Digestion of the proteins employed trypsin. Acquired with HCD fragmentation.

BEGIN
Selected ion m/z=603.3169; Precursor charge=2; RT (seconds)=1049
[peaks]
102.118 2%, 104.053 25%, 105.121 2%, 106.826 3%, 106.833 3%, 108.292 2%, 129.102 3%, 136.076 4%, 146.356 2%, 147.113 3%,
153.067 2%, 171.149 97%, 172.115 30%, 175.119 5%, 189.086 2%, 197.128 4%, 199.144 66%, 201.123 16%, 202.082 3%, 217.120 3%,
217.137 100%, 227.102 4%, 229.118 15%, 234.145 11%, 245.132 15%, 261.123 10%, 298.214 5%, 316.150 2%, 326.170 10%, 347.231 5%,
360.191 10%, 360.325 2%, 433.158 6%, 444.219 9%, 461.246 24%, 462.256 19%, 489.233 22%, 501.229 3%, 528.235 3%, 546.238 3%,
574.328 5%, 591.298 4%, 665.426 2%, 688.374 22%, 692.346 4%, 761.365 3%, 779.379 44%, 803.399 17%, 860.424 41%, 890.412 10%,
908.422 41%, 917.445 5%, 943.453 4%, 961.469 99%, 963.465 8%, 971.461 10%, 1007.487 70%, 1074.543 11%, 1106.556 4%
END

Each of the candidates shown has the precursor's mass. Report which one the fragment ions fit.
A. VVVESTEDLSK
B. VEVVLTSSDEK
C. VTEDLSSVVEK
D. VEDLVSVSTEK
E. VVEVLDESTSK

The answer is A.

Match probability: 99%
Fragment annotation: 171.149 a2, 1007.487 y9, 199.144 b2, 779.379 y7, 908.422 y8, 462.256 y4, 201.123 int. LS, 229.118 int. VE, 234.145 y2, 890.412 y8-H2O, 433.158 int. STED, 347.231 y3, 298.214 b3, 692.346 y6, 1106.556 y10, 591.298 y5, 129.102 y1-H2O, 761.365 y7-H2O, 217.120 y2-NH3, 147.113 y1, 189.086 int. ST, 316.150 int. VES
Likely co-fragmented peptide: MLTGDNINTAR [z=2] - 175.119 y1, 245.132 b2, 461.246 y4, 574.328 y5, 688.374 y6, 803.399 y7, 860.424 y8, 961.469 y9